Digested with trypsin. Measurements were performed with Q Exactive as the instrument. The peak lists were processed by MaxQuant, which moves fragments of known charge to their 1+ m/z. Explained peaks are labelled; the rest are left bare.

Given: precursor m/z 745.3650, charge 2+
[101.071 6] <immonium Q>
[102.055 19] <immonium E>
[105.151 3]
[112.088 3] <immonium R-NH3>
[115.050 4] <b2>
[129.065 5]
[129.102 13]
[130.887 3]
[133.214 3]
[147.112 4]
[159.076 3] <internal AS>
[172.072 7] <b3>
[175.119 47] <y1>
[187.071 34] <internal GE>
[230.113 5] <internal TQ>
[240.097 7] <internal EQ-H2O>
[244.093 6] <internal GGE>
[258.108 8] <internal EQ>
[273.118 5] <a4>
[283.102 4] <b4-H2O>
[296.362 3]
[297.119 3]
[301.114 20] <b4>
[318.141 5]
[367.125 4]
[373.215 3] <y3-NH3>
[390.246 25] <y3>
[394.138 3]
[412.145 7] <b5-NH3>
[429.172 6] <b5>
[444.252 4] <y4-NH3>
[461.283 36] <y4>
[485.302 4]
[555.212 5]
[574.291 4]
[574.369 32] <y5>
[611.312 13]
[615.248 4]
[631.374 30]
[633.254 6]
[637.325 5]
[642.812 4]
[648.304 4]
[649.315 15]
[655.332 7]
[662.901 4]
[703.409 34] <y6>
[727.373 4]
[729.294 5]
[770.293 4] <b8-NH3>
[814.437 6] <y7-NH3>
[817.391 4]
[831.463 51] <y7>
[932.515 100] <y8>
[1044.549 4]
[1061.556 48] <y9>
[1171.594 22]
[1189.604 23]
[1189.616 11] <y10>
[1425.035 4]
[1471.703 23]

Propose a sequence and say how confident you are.
GGGEQETQELASKR
Certainty: 99%
Could also be: none in contention

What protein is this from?
Transcriptional regulator protein Pur-beta (PURB, Q96QR8), residues 25 to 38.